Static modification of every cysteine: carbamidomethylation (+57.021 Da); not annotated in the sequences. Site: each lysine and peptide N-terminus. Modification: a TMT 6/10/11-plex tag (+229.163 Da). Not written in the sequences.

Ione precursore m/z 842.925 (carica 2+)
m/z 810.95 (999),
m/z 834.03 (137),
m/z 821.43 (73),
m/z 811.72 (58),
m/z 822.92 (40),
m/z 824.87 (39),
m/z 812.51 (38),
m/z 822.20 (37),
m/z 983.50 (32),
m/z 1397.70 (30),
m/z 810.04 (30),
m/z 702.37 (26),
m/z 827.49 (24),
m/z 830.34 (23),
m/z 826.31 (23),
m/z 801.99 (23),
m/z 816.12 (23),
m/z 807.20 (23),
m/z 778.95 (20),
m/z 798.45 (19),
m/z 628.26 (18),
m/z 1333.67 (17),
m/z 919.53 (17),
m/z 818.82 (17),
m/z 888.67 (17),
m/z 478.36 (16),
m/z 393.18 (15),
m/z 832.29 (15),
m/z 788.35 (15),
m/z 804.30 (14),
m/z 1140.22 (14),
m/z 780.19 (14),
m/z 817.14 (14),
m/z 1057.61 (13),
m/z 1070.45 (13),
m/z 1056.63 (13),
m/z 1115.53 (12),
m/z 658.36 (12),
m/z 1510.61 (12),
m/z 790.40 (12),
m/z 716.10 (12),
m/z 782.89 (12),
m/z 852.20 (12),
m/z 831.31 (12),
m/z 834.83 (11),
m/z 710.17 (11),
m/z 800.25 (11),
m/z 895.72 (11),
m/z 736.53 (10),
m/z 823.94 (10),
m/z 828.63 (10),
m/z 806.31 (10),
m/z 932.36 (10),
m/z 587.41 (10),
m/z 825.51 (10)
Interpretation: YIM(ox)GSGESPTELR
Conf.: 90%
Mods: oxidation on M3 | Chemical formula: C69[13C]4H118N17[15N]O25S | Monoisotopic mass: 1683.8341 Da | Explained intensity: 10% | Cleavages seen: 2 of 12 | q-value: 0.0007 | Source protein: Putative GTP-binding protein 6 (Gtpbp6, Q3U6U5) | Position in protein: 238-250 | Measured neutral mass: 1683.835 Da | Residues the ladder does not order: Y1-E7, S8-E11, L12-R13
Annotation: 702.37 is y6; 983.50 is b7; 1397.70 is b11; 834.03 is precursor-H2O++

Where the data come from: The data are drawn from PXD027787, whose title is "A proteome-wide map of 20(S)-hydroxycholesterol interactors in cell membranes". Sample from Mus musculus. A biotinylated, photoreactive chemoproteomics probe mimicking the osteogenic oxysterol 20(S)-hydroxycholesterol was used to map its protein interactors in membranes of living mouse fibroblasts. Probe pulldowns with competition by 20(S)-hydroxycholesterol and related sterols were quantified by TMT multiplexing or label-free analysis. Recorded for this sample: strain: NIH3T3; material: cell lysate; extract: biotinylated 20(S)-hydroxycholesterol probe pulldown; method: TMT6plex labelling, real-time search. Proteins were subjected to digestion with trypsin. The fragments were produced by CID. Fragment masses are of low resolution, good to about 0.5 m/z.